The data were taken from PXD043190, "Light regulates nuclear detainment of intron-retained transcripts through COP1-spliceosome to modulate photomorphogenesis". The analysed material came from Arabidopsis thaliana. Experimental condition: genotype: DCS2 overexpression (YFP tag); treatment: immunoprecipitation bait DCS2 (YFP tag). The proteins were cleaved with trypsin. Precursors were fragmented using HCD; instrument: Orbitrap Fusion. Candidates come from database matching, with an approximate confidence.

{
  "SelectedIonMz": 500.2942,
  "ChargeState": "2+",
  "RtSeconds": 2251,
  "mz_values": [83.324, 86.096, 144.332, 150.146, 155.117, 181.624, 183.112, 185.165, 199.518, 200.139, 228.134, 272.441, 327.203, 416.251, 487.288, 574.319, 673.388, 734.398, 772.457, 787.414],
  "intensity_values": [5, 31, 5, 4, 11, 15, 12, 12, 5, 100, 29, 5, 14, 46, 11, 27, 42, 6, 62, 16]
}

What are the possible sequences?
NIVVSAPTAK - 99%

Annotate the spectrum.
200.139 a2 | 772.457 y8 | 416.251 y4 | 673.388 y7 | 86.096 L/I immonium | 228.134 b2 | 574.319 y6 | 327.203 b3 | 487.288 y5

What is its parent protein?
Cytokinin riboside 5'-monophosphate phosphoribohydrolase LOG8 (LOG8, Q84MC2), residues 169 to 178 (not unique: other genes encoding it, 2).

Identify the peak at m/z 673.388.
The m/z 673.388 peak is y7, meaning the last 7 residues (VSAPTAK), charge 1+.